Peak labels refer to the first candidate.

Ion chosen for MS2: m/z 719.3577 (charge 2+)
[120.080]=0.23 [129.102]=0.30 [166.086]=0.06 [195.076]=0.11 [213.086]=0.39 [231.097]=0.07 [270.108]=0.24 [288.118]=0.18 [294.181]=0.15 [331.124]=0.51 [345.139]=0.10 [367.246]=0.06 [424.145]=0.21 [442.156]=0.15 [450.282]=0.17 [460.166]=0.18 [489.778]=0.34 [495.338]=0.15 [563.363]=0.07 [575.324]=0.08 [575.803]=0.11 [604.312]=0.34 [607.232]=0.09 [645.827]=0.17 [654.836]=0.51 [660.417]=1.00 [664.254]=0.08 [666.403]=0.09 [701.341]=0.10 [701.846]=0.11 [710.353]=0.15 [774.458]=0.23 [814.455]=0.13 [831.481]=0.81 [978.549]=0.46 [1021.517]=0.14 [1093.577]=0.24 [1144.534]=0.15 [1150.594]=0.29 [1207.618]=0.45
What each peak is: y1 +F at 166.086, y2 +K at 294.181, y3 +R at 450.282, y4 +L at 563.363, y5 +P at 660.417, y6 +N at 774.458, y7 +G at 831.481, y8 +F at 978.549, y8^2+ at 489.778, y9 +D at 1093.577, y10 +G at 1150.594, y10^2+ at 575.803, y11 +G at 1207.618, y11^2+ at 604.312, y12^2+ +T at 654.836, b2 +[+42.0106]-ST at 231.097, b3 +G at 288.118, b4 +G at 345.139, b5 +D at 460.166, b6 +F at 607.232, b7 +G at 664.254, b11 at 1144.534, y7-NH3 at 814.455, y12-H2O^2+ at 645.827, b2-H2O at 213.086, b3-H2O at 270.108, b5-H2O at 442.156, p-H2O^2+ at 710.353, internal TGGD at 331.124, internal PLR at 367.246, internal PLRK at 495.338, F immonium at 120.080
Peptide: [+42.0106]-STGGDFGNPLRKF (confidence 0.99)
Molecular formula: C64H96N18O20
Theoretical neutral mass: 1436.7048 Da
Precursor error: -2.8 ppm
Explained intensity: 88%
Backbone bonds with an ion: 12 of 12
Species: Homo sapiens
Observed mass: 1436.701 Da
Residues the ladder does not order: none

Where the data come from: The analysed material came from Homo sapiens. MS2 fragmentation method: HCD.